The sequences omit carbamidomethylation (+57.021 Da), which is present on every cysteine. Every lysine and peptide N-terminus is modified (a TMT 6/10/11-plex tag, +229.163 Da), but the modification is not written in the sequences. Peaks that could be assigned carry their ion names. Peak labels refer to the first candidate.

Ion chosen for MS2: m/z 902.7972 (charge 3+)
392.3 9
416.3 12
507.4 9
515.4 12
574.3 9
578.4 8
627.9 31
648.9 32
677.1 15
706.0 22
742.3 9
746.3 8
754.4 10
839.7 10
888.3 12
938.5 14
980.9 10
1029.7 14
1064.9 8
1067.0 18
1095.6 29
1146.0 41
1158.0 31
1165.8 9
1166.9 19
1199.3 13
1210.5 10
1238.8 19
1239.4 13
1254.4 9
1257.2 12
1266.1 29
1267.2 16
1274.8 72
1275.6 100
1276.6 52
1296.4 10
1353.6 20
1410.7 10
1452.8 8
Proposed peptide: none found
Precursor neutral mass: 2705.370 Da

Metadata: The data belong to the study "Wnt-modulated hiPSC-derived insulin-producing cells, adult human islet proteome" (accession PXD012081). The sample analysed here came from Homo sapiens. The sample: run type: fraction series; material: hiPSC-derived pancreatic endocrine cells and adult pancreatic islets (mixed in TMT pool); extract: basic pH reversed-phase peptide fraction. Proteolytic enzyme: trypsin. Fragment spectra were generated by CID and measured on Orbitrap Fusion. Fragments were measured at unit resolution, so match them within 0.5 m/z.